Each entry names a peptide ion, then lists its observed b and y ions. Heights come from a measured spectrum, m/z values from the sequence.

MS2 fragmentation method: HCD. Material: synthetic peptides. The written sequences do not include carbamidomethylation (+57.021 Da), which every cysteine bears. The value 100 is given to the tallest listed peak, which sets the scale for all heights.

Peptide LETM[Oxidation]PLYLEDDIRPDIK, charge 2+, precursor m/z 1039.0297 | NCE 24
260.197   75 (y2)
344.182   12 (b3)
472.277   12 (y4)
491.217   38 (b4)
628.378   25 (y5)
701.354   12 (b6)
741.462   50 (y6)
793.925   62 (y13++)
856.489   25 (y7)
864.417   12 (b7)
867.443   25 (y14++)
909.435   12 (b15++)
917.966   62 (y15++)
971.516   25 (y8)
1100.558   25 (y9)
1213.642   50 (y10)
1376.706   38 (y11)
1586.842   100 (y13)
1817.863   25 (b15)

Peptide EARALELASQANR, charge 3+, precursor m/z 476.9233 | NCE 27
175.119   5 (y1)
244.632   3 (y4++)
288.148   13 (y5++)
289.162   8 (y2)
323.667   4 (y6++)
335.680   5 (b6++)
360.199   42 (y3)
380.209   2 (y7++)
392.222   11 (b7++)
427.740   7 (b8++)
428.225   3 (b4)
471.256   16 (b9++)
488.258   35 (y4)
541.309   11 (b5)
575.290   100 (y5)
614.841   1 (y11++)
646.327   47 (y6)
670.352   83 (b6)
759.411   9 (y7)
783.436   49 (b7)
854.473   22 (b8)
941.505   3 (b9)

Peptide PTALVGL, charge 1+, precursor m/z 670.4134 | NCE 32
199.108   16 (b2)
270.145   81 (b3)
288.192   8 (y3)
383.229   100 (b4)
401.276   3 (y4)
482.297   26 (b5)
539.319   6 (b6)

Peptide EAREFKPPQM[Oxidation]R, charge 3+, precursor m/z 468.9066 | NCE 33
175.119   9 (y1)
274.136   14 (y4++)
322.154   6 (y2)
322.663   100 (y5++)
357.188   10 (b3)
381.201   3 (b6++)
386.710   2 (y6++)
429.727   49 (b7++)
450.213   8 (y3)
460.245   1 (y7++)
478.253   3 (b8++)
486.231   25 (b4)
542.283   2 (b9++)
547.266   63 (y4)
615.800   1 (b10++)
633.299   32 (b5)
644.318   43 (y5)
761.394   85 (b6)

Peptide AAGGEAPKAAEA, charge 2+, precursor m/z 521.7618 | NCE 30
143.081   4 (b2)
200.103   30 (b3)
219.098   7 (y2)
257.124   15 (b4)
293.663   4 (y6++)
386.167   12 (b5)
412.717   3 (b10++)
457.204   13 (b6)
477.238   2 (b11++)
486.243   3 (y11++)
489.267   7 (y5)
586.320   100 (y6)
657.357   67 (y7)
753.389   7 (b9)
786.399   17 (y8)
824.426   19 (b10)
843.421   65 (y9)
953.469   9 (b11)

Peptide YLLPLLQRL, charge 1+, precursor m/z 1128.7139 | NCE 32
277.155   59 (b2)
288.203   26 (y2)
390.239   41 (b3)
416.262   26 (y3)
487.292   54 (b4)
529.346   23 (y4)
600.376   69 (b5)
713.460   26 (b6)
739.482   54 (y6)
841.518   18 (b7)
852.567   28 (y7)
997.619   100 (b8)

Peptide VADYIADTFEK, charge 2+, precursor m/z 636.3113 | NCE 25
147.113   4 (y1)
171.113   41 (b2)
276.155   3 (y2)
286.140   44 (b3)
412.213   2 (y7++)
423.224   4 (y3)
449.203   20 (b4)
493.745   3 (y8++)
524.271   11 (y4)
551.259   2 (y9++)
562.287   12 (b5)
633.324   3 (b6)
639.298   19 (y5)
710.336   95 (y6)
823.420   67 (y7)
986.483   36 (y8)
1101.510   100 (y9)
1172.547   34 (y10)

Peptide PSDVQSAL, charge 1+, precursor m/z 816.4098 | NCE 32
132.102   3 (y1)
185.092   9 (b2)
203.139   4 (y2)
290.171   2 (y3)
300.119   100 (b3)
399.187   58 (b4)
418.230   10 (y4)
527.246   39 (b5)
614.278   12 (b6)
685.315   12 (b7)

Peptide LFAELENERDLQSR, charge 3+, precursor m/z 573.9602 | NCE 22
261.160   12 (b2)
332.197   2 (b3)
461.239   1 (b4)
509.257   1 (y8++)
573.779   5 (y9++)
630.321   8 (y10++)
694.842   14 (y11++)
730.360   100 (y12++)
803.895   20 (y13++)